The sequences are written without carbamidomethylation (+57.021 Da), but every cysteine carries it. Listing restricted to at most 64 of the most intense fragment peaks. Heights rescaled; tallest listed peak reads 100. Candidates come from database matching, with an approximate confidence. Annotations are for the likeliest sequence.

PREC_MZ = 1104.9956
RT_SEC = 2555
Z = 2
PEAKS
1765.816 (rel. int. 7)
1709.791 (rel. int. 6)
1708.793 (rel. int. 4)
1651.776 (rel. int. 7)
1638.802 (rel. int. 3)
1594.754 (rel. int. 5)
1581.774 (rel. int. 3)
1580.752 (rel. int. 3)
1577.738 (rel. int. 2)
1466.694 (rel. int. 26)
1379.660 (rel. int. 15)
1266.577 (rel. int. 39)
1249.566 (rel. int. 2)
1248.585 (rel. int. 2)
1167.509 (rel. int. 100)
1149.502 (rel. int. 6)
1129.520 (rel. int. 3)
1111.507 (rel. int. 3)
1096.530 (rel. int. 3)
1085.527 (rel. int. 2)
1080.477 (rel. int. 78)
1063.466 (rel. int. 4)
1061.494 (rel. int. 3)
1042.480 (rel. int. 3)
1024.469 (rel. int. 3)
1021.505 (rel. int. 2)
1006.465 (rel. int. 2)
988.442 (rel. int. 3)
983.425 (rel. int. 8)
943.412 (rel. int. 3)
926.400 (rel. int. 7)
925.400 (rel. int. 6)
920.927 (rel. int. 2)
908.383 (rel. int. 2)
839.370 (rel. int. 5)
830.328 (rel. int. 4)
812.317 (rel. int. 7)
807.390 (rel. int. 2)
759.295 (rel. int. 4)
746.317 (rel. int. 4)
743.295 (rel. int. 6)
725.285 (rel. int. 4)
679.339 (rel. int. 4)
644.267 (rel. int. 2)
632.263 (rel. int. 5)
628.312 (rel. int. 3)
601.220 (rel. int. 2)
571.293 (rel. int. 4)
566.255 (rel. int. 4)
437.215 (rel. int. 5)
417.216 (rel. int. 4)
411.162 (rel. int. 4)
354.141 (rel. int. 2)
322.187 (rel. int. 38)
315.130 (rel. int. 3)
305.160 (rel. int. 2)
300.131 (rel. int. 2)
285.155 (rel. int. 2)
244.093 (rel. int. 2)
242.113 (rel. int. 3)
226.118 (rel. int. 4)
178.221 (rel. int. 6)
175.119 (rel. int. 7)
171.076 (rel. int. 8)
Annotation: [(175.119, "y1 +R"), (322.187, "y2 +F"), (437.215, "y3 +D"), (566.255, "y4 +E"), (679.339, "y5 +L"), (839.370, "y6 +C"), (926.400, "y7 +S"), (983.425, "y8 +G"), (1080.477, "y9 +P"), (1167.509, "y10 +S"), (1266.577, "y11 +V"), (1379.660, "y12 +L"), (1466.694, "y13 +S"), (1594.754, "y14 +Q"), (1651.776, "y15 +G"), (1708.793, "y16 +G"), (1765.816, "y17 +G"), (315.130, "b4"), (743.295, "b9"), (830.328, "b10 +S"), (943.412, "b11 +L"), (1042.480, "b12 +V"), (1129.520, "b13 +S"), (305.160, "y2-NH3"), (1149.502, "y10-H2O"), (1577.738, "y14-NH3"), (725.285, "b9-H2O"), (812.317, "b10-H2O"), (925.400, "b11-H2O"), (1024.469, "b12-H2O"), (1111.507, "b13-H2O"), (242.113, "internal SPG"), (244.093, "internal AGD"), (300.131, "internal GGGQ"), (644.267, "internal PGSCLE"), (1709.791, "y16 13C")]
ID: AAGDEGGGQSLVSPGSCLEDFR
Probability correct: 0.99
Precursor error: +0.6 ppm
Bonds covered: 18 of 21
From protein: Collagen alpha-2(IV) chain (COL4A2, P08572)
Protein positions: 1630-1651
Organism: Homo sapiens
Precursor neutral mass: 2207.977 Da
Specificity: one end was not made by the enzyme
Order not fixed by the main ion series: A1-D4

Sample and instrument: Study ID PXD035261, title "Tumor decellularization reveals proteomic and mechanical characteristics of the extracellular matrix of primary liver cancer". The sample was obtained from Homo sapiens. The digestion used trypsin. Fragment spectra were generated by HCD and measured on Orbitrap Fusion Lumos.